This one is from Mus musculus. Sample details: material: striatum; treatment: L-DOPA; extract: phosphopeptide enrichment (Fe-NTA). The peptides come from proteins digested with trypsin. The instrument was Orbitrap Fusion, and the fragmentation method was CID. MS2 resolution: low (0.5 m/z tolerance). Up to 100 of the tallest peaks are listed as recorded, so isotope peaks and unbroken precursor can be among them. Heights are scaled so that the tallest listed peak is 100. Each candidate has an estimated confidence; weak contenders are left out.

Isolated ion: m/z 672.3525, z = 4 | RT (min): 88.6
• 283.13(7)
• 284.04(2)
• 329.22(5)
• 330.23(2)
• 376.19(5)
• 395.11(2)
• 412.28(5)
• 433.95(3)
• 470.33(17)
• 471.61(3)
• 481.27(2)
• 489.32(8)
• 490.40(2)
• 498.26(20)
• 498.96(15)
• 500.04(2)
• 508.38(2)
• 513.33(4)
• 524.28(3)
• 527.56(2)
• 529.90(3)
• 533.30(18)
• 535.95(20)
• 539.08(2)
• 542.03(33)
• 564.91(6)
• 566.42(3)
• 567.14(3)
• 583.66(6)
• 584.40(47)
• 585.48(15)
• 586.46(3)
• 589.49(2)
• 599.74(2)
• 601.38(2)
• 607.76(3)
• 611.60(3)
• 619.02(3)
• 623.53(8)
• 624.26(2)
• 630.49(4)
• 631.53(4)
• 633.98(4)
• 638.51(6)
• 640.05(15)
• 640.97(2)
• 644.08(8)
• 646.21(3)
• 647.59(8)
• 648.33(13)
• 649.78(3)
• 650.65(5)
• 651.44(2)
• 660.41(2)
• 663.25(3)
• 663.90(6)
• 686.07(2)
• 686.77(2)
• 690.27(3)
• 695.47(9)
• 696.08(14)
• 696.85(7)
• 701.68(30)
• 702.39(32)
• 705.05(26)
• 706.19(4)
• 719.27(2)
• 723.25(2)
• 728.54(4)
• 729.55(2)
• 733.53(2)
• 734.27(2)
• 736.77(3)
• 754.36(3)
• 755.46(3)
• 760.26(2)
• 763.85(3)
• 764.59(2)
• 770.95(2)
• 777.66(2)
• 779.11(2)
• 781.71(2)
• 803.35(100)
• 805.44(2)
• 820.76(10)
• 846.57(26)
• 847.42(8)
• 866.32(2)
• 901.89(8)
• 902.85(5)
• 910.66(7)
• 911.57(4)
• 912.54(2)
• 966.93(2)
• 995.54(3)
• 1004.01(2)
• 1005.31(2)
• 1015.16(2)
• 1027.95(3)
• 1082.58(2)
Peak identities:
| m/z | ion |
|---|---|
| 470.33 | y4+ |
| 705.05 | y10++ |
| 803.35 | y12++ |
| 535.95 | y12+++ |
| 846.57 | y13++ |
| 701.68 | y17+++ |
| 329.22 | b1+ |
| 513.33 | b3+ |
| 584.40 | b4+ |
| 995.54 | b8+ |
| 498.26 | b8++ |
| 542.03 | b9++ |
| 640.05 | b11++ |
| 648.33 | precursor-H3PO4++++ |
| 585.48 | b4+ isotope |
Potential peptides:
- (+229.16)-VPSAPGQESPVPDTK(+229.16)ST(+79.97)PPTR - medium
- (+229.16)-VPSAPGQESPVPDT(+79.97)K(+229.16)STPPTR - very low
- (+229.16)-VPSAPGQESPVPDTK(+229.16)S(+79.97)TPPTR - very low
Same sequence; the site is what is uncertain.
From protein: Microtubule-associated protein 1A (Map1a, Q9QYR6) | Neutral mass: 2685.381 Da